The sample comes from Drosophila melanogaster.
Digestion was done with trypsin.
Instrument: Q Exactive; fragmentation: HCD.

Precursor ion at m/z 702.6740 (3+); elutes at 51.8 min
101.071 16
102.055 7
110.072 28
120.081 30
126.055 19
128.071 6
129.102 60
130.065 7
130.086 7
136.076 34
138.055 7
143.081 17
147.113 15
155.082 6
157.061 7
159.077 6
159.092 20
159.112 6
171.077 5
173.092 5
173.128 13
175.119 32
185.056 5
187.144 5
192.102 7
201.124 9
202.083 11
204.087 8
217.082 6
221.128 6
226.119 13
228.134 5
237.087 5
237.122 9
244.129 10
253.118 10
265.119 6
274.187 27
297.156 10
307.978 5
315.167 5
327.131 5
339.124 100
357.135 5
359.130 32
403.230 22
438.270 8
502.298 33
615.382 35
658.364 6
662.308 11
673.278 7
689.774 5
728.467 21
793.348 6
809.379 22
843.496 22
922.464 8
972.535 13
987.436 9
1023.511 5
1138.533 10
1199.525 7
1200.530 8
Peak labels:
immonium E: 102.055
a(2): 159.077
y(1): 175.119
b(5)-18^2: 226.119
y(2): 274.187
b(3)-18: 297.156
b(3): 315.167
y(3): 403.230
y(4): 502.298
y(5): 615.382
b(14)^2: 689.774
y(6): 728.467
y(7): 843.496
y(8): 972.535
b(11): 987.436
b(13)-64: 1199.525
b(13)-64 isotope: 1200.530
Best match: ADKPGGTTSGDM[+15.9949]EDLLVEVR [99%]
PTMs: oxidation on M12
Molecular formula: C86H144N24O35S
Calculated mass: 2104.9947 Da
Intensity explained: 30%
From protein: Fragile X messenger ribonucleoprotein 1, isoform G (Fmr1, A0A0B4K618)
Location: 38-57
Organism: Drosophila melanogaster
Measured neutral mass: 2105.000 Da
Order not shown by the fragments: A1-K3, P4-D11